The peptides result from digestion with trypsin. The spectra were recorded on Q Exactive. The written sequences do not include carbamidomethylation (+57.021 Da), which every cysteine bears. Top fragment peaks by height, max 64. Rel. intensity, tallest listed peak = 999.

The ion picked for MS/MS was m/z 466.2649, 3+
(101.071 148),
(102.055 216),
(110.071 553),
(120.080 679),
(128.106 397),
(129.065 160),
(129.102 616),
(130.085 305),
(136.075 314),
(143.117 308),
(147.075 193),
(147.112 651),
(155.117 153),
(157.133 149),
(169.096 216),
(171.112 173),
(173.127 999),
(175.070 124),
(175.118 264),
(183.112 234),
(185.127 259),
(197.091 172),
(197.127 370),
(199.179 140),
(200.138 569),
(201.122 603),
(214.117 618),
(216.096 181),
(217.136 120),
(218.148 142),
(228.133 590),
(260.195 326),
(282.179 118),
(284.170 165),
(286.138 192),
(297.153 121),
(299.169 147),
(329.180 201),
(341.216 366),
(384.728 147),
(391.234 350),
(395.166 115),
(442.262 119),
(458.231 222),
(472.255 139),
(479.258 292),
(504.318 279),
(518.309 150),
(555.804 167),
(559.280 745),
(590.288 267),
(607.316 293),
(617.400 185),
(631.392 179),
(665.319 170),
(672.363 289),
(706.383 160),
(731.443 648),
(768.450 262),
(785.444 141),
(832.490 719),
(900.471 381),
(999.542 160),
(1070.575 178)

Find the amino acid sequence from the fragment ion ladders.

Neutral mass 1395.773 Da (precursor m/z 466.2649, 3+).

y series, read from the C-terminus, starting from water plus a proton (19.018):
y1 147.112: +128.094 = K
y2 284.170: +137.058 = H
y4 458.231: +174.061 = possibly S + S
y5 559.280: +101.049 = T
y6 672.363: +113.083 = L/I
y7 785.444: +113.081 = L/I
y8 900.471: +115.027 = D
y9 999.542: +99.071 = V
y10 1070.575: +71.033 = A
The last y ion falls 326.21 short of MH+, which corresponds to a stretch of undetermined residues

Together the steps give {326.21}AVDLLT{174.061}HK, with each open stretch written as its mass. I and L are not distinguished.

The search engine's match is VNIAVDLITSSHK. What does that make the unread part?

- VNI: calculated 326.195, observed 326.21
- SS: calculated 174.064, observed 174.061
The peptide's calculated mass is 1395.772 Da.

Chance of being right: 99%
Peaks accounted for:
imm(H): 110.071
y(1)-H2O: 129.102
y(1)-NH3: 130.085
y(1): 147.112
b(2)-NH3: 197.091
b(2): 214.117
y(2): 284.170
int(AVD): 286.138
int(NIA): 299.169
y(4): 458.231
y(5): 559.280
y(6): 672.363
y(7): 785.444
y(8): 900.471
y(9): 999.542
y(10): 1070.575